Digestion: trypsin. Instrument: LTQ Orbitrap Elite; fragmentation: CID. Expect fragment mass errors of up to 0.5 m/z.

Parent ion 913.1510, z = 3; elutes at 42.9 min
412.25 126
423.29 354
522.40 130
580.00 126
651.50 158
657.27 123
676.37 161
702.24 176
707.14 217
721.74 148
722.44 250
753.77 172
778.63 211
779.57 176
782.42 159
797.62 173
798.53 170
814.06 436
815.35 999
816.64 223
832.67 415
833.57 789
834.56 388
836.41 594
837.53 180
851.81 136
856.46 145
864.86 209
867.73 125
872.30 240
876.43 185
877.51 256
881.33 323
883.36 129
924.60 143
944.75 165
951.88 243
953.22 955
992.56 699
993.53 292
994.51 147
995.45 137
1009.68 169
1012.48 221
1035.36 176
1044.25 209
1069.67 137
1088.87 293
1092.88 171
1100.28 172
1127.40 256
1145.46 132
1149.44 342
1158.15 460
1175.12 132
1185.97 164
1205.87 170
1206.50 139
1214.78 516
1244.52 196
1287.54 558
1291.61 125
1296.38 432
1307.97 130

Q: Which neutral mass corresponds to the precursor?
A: Neutral mass = 3 × (m/z − 1.00728) = 2736.431 Da.

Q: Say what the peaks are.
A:
* 423.29 = y3
* 522.40 = y4
* 651.50 = y5
* 722.44 = y6
* 836.41 = y7
* 992.56 = y9
* 832.67 = y16++
* 924.60 = y18++
* 953.22 = y19++
* 1009.68 = y20++
* 1088.87 = y22++
* 833.57 = b8
* 1044.25 = b22++
* 1158.15 = b24++
* 1214.78 = b25++
* 1296.38 = b26++
* 1205.87 = b25-H2O++
* 876.43 = y8-NH3 or y17++
* 834.56 = b8 M+1
* 837.53 = y7 M+1
* 993.53 = y9 M+1

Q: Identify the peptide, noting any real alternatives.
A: FLTEAGTIGPSAVSVTDVVGNAEVLYK [99%]

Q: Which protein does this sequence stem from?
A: Lipoprotein (MXAN_2710, Q1D8U6, Myxococcus xanthus), residues 208 to 234.

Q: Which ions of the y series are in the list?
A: y3, y4, y5, y6, y7, y9, y16, y18, y19, y20 and y22.